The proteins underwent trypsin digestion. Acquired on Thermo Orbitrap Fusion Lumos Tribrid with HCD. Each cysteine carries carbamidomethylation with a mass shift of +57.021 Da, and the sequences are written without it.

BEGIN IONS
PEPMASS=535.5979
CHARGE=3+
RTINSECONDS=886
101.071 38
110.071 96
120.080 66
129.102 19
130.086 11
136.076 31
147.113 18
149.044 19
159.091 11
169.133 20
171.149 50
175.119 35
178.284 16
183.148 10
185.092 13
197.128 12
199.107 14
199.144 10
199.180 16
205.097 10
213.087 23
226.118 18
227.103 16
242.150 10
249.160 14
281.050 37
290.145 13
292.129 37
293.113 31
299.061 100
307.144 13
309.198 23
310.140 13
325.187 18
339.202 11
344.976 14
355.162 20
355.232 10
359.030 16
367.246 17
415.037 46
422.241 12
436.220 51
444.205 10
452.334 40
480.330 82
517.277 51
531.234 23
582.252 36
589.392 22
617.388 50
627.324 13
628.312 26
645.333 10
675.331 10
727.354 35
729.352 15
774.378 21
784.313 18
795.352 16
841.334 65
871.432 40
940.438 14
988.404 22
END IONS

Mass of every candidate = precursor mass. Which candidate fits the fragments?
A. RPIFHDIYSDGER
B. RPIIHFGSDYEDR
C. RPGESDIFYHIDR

B

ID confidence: 0.99
Interpreted peaks: 175.119 -> y1 +R, 290.145 -> y2 +D, 582.252 -> y4 +YE, 784.313 -> y6 +SD, 841.334 -> y7 +G, 988.404 -> y8 +F, 367.246 -> b3 +RPI, 480.330 -> b4 +I, 617.388 -> b5 +H, 309.198 -> b5^2+, 452.334 -> a4, 589.392 -> a5, 292.129 -> int FGS, 110.071 -> immonium H, 120.080 -> immonium F, 136.076 -> immonium Y